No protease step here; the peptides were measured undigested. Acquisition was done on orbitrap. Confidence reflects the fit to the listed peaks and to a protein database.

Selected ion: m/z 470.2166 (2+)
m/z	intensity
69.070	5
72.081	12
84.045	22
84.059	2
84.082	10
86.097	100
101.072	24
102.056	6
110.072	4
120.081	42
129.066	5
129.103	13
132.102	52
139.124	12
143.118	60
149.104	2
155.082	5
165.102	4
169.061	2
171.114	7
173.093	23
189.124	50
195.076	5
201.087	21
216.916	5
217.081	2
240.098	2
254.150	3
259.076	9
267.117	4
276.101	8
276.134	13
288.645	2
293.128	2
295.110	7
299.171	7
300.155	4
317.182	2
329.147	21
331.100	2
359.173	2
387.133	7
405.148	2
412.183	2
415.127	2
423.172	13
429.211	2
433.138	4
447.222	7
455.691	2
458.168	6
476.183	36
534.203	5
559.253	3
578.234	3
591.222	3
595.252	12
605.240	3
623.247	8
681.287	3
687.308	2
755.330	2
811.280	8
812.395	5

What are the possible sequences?
AEQM(+15.99)FQGI (99%)

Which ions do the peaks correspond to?
E-H2O immonium 84.045; L/I immonium 86.097; Q immonium 101.072; E immonium 102.056; F immonium 120.081; y1 132.102; y2-H2O 171.114; a2 173.093; y2 189.124; b2 201.087; int M(+15.99)F-CO 267.117; int QM(+15.99) 276.101; int FQ 276.134; int M(+15.99)F 295.110; y3-H2O 299.171; y3-NH3 300.155; y3 317.182; b3 329.147; b4-CH4SO 412.183; int QM(+15.99)F 423.172; y4-NH3 447.222; b4-H2O 458.168; b4 476.183; b5-CH4SO 559.253; a5 595.252; b5-H2O 605.240; b5 623.247; b6-CH4SO 687.308

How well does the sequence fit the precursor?
Calculation gives m/z 470.2157, hence an error of +2.0 ppm.

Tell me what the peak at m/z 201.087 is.
It is b2 at m/z 201.087: the first 2 residues (AE), charge 1+.